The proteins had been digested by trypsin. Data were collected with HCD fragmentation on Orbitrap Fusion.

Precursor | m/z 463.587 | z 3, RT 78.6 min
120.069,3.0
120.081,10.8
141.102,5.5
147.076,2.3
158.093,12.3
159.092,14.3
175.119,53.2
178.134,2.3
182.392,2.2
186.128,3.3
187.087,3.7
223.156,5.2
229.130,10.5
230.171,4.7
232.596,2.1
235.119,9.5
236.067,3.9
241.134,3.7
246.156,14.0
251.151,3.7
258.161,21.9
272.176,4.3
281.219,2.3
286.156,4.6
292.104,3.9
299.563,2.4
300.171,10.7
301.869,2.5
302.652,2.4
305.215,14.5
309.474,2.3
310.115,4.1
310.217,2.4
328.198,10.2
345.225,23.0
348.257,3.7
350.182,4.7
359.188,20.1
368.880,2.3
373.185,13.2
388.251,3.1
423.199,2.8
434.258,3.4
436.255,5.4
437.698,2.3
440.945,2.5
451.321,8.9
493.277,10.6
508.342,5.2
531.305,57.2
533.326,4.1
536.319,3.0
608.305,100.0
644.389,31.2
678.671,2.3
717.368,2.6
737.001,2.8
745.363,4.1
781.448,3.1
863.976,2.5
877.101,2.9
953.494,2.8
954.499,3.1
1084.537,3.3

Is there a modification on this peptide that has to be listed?
Modified: yes (a TMTpro tag on the N-terminus).

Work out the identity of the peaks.
175.119 -> y1 +R | 246.156 -> y2 +A | 345.225 -> y3 +V | 531.305 -> y4 +W | 644.389 -> y5 +L | 781.448 -> y6 +H | 953.494 -> y8 +GD | 436.255 -> b1 +[+304.2071]-M | 493.277 -> b2 +G | 608.305 -> b3 +D | 745.363 -> b4 +H | 373.185 -> b4^2 | 158.093 -> y1-NH3 | 229.130 -> y2-NH3 | 328.198 -> y3-NH3 | 717.368 -> a4 | 223.156 -> int HL-CO | 251.151 -> int HL | 258.161 -> int WV-CO | 272.176 -> int LW-CO | 286.156 -> int WV | 300.171 -> int LW | 310.115 -> int GDH | 423.199 -> int GDHL | 159.092 -> imm. W | 305.215 -> cleaved tag | 954.499 -> y8 M+1

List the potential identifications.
{"[+304.2071]-MGDHLWVAR": "high"}

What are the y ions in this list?
y1, y2, y3, y4, y5, y6 and y8.

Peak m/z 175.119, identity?
m/z 175.119 is identified as y1, representing the last residue (R), charge 1+.

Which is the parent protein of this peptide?
Glutamine synthetase (Glul, P09606), residues 214 to 222.